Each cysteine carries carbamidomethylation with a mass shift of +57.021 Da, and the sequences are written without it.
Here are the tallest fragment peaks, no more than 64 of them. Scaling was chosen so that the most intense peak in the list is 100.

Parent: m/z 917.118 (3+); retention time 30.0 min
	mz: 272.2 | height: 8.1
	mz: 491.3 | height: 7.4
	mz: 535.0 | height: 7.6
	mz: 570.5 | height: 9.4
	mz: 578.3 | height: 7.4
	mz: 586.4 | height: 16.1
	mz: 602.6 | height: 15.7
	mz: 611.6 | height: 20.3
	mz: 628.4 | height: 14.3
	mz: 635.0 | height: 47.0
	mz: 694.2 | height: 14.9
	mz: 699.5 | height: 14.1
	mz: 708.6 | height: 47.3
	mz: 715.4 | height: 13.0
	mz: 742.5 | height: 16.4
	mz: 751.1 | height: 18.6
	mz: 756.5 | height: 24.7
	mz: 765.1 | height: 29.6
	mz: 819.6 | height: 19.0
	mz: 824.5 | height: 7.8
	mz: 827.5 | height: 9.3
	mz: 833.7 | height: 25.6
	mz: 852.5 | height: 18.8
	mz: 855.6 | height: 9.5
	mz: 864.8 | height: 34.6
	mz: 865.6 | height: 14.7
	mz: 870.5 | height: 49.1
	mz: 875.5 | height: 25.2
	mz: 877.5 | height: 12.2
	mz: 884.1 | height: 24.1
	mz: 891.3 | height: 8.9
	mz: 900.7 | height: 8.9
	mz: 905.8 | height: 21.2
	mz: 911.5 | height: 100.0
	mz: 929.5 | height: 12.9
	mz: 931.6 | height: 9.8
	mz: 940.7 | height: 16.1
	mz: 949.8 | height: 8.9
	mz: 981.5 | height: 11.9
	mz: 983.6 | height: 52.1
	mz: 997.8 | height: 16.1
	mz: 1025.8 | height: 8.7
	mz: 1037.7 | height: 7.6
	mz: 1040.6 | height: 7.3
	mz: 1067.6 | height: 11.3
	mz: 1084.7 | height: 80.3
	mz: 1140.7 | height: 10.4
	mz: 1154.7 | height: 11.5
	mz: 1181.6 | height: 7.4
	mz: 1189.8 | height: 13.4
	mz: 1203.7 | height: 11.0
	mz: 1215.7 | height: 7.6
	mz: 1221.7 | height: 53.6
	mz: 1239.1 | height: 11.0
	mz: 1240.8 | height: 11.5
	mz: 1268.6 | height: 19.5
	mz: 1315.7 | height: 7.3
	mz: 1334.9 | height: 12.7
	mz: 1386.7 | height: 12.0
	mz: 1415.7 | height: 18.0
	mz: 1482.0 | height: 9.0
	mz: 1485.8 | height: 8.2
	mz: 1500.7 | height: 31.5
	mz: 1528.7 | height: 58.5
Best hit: YREEHHESAEFLHTLNGSGLAVPR
Chance of being right: 99%
Modifications: none
Chemical formula: C120H181N37O38
Calculated monoisotopic mass: 2748.3368 Da
Share of listed intensity explained: 69%
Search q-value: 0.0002
Observed mass: 2748.332 Da
Explained peaks:
	mz: 272.2 | height: 8.1 | id: y2
	mz: 491.3 | height: 7.4 | id: b7^2+
	mz: 535.0 | height: 7.6 | id: b8^2+
	mz: 570.5 | height: 9.4 | id: b9^2+
	mz: 578.3 | height: 7.4 | id: b4
	mz: 586.4 | height: 16.1 | id: ?
	mz: 602.6 | height: 15.7 | id: y12-H2O^2+
	mz: 611.6 | height: 20.3 | id: y12^2+
	mz: 628.4 | height: 14.3 | id: ?
	mz: 635.0 | height: 47.0 | id: b10^2+
	mz: 694.2 | height: 14.9 | id: ?
	mz: 699.5 | height: 14.1 | id: y7
	mz: 708.6 | height: 47.3 | id: b11^2+
	mz: 715.4 | height: 13.0 | id: b5
	mz: 742.5 | height: 16.4 | id: ?
	mz: 751.1 | height: 18.6 | id: ?
	mz: 756.5 | height: 24.7 | id: y8
	mz: 765.1 | height: 29.6 | id: b12^2+
	mz: 819.6 | height: 19.0 | id: ?
	mz: 824.5 | height: 7.8 | id: ?
	mz: 827.5 | height: 9.3 | id: ?
	mz: 833.7 | height: 25.6 | id: b13^2+
	mz: 852.5 | height: 18.8 | id: y9-H2O or b6
	mz: 855.6 | height: 9.5 | id: ?
	mz: 864.8 | height: 34.6 | id: ?
	mz: 865.6 | height: 14.7 | id: ?
	mz: 870.5 | height: 49.1 | id: y9
	mz: 875.5 | height: 25.2 | id: ?
	mz: 877.5 | height: 12.2 | id: ?
	mz: 884.1 | height: 24.1 | id: b14^2+
	mz: 891.3 | height: 8.9 | id: ?
	mz: 900.7 | height: 8.9 | id: ?
	mz: 905.8 | height: 21.2 | id: ?
	mz: 911.5 | height: 100.0 | id: p-H2O^3+
	mz: 929.5 | height: 12.9 | id: ?
	mz: 931.6 | height: 9.8 | id: b15-H2O^2+
	mz: 940.7 | height: 16.1 | id: b15^2+ or y18-H2O^2+
	mz: 949.8 | height: 8.9 | id: y18^2+
	mz: 981.5 | height: 11.9 | id: b7
	mz: 983.6 | height: 52.1 | id: y10
	mz: 997.8 | height: 16.1 | id: b16^2+
	mz: 1025.8 | height: 8.7 | id: ?
	mz: 1037.7 | height: 7.6 | id: ?
	mz: 1040.6 | height: 7.3 | id: a8
	mz: 1067.6 | height: 11.3 | id: y11-NH3
	mz: 1084.7 | height: 80.3 | id: y11
	mz: 1140.7 | height: 10.4 | id: ?
	mz: 1154.7 | height: 11.5 | id: b20^2+
	mz: 1181.6 | height: 7.4 | id: ?
	mz: 1189.8 | height: 13.4 | id: ?
	mz: 1203.7 | height: 11.0 | id: y12-H2O
	mz: 1215.7 | height: 7.6 | id: y22^2+
	mz: 1221.7 | height: 53.6 | id: y12
	mz: 1239.1 | height: 11.0 | id: ?
	mz: 1240.8 | height: 11.5 | id: ?
	mz: 1268.6 | height: 19.5 | id: b10
	mz: 1315.7 | height: 7.3 | id: ?
	mz: 1334.9 | height: 12.7 | id: y13
	mz: 1386.7 | height: 12.0 | id: ?
	mz: 1415.7 | height: 18.0 | id: b11
	mz: 1482.0 | height: 9.0 | id: y14
	mz: 1485.8 | height: 8.2 | id: ?
	mz: 1500.7 | height: 31.5 | id: ?
	mz: 1528.7 | height: 58.5 | id: b12

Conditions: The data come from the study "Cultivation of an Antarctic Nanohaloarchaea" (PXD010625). Sample conditions: run type: fraction series; organism: Candidatus Nanohaloarchaeum antarcticus with Halorubrum lacusprofundi (enrichment co-culture); material: cells (whole cell protein extract); extract: SDS-PAGE gel slice, in-gel trypsin digest; fraction: gel slice 52-95 kDa. Peptides were produced with trypsin as the protease. Which instrument? Orbitrap Fusion Lumos. Fragment m/z values are accurate only to about 0.5.